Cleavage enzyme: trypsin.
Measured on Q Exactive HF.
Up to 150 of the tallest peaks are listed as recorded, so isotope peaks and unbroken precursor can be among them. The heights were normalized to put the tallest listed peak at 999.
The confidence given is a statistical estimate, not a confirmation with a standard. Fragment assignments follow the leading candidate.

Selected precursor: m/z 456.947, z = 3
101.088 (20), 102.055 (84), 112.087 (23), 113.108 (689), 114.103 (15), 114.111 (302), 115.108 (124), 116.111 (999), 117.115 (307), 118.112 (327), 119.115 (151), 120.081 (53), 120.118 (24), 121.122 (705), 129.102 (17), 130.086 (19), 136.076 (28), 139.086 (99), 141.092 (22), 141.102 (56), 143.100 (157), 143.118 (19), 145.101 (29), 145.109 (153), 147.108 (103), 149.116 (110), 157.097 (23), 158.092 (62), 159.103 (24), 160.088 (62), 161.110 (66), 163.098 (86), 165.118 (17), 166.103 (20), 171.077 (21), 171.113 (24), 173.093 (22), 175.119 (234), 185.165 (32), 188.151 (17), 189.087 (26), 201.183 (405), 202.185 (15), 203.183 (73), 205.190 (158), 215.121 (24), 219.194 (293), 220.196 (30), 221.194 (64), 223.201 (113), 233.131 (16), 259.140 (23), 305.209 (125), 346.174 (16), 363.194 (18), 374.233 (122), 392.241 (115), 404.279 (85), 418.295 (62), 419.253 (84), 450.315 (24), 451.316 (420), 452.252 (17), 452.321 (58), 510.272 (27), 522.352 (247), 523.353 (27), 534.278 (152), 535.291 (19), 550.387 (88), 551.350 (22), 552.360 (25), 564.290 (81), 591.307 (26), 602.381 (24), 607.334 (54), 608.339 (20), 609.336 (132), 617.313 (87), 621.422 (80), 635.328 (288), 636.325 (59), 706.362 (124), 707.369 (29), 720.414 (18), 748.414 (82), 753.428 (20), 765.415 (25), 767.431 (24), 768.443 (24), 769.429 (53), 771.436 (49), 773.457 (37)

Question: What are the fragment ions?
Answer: 451.316 (y1), 522.352 (y2), 621.422 (y3), 419.253 (b1), 534.278 (b2), 635.328 (b3), 748.414 (b4), 617.313 (b3-H2O), 607.334 (a3), 720.414 (a4), 305.209 (cleaved tag), 113.108 (tag reporter), 114.103 (tag reporter), 114.111 (tag reporter), 115.108 (tag reporter), 116.111 (tag reporter), 117.115 (tag reporter), 118.112 (tag reporter), 119.115 (tag reporter), 120.118 (tag reporter), 121.122 (tag reporter), 452.321 (y1 M+1), 523.353 (y2 M+1), 608.339 (a3 M+1)

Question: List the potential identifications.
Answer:
  [+304.2054]-NDTIVAK[+304.2054] (confidence 98%)